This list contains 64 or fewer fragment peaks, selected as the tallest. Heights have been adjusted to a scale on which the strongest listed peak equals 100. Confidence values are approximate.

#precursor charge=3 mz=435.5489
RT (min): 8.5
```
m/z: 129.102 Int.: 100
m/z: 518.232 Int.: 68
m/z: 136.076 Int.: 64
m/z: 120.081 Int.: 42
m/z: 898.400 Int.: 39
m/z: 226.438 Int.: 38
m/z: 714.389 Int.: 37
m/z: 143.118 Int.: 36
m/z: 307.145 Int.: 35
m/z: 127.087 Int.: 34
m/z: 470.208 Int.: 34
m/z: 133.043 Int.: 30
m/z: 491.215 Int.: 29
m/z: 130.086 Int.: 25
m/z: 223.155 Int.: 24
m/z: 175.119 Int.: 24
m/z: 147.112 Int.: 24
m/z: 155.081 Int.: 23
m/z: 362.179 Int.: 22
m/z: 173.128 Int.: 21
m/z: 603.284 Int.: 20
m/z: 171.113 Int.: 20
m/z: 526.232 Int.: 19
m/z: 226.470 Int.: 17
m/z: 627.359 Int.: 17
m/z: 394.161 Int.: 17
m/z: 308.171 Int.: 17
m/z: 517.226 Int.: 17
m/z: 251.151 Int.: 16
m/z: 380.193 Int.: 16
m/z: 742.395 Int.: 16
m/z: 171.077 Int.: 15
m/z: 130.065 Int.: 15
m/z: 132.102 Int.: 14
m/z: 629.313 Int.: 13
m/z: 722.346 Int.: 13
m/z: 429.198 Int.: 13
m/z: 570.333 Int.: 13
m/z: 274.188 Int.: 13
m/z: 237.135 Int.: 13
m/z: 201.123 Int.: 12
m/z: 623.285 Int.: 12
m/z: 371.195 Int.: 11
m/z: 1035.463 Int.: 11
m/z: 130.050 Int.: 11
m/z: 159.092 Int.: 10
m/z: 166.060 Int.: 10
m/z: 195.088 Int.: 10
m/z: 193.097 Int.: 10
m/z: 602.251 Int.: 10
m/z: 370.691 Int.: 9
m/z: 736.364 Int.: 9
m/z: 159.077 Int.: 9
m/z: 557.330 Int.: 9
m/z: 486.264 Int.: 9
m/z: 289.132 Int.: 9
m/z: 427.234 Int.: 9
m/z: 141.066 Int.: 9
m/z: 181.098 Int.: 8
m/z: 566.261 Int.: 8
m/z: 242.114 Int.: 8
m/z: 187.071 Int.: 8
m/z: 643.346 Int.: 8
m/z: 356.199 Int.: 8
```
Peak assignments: {"y1-H2O": 129.10, "y1-NH3": 130.09, "C(cam) immonium": 133.04, "Y immonium": 136.08, "a2": 143.12, "y1": 147.11, "b2": 171.11, "y2-H2O": 289.13, "y2": 307.15, "internal AVH": 308.17, "internal GEEI": 429.20, "y3": 470.21, "y8^2": 518.23, "y4-NH3": 566.26, "y10^2": 603.28, "b7": 722.35, "y7": 898.40, "y8": 1035.46}
Best match: VAVHGEEIYC(+57.02)K
Confidence in the match: firm
Other possibilities: none
Elemental formula: C57H89N15O18S
Monoisotopic mass: 1303.6231 Da
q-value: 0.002
Taxon: Homo sapiens
Neutral mass: 1303.625 Da

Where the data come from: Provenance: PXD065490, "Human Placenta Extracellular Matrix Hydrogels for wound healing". Sample species: Homo sapiens. The sample: material: decellularized placental extracellular matrix. Digest: trypsin. Mass spectrometer used: Orbitrap Exploris 480.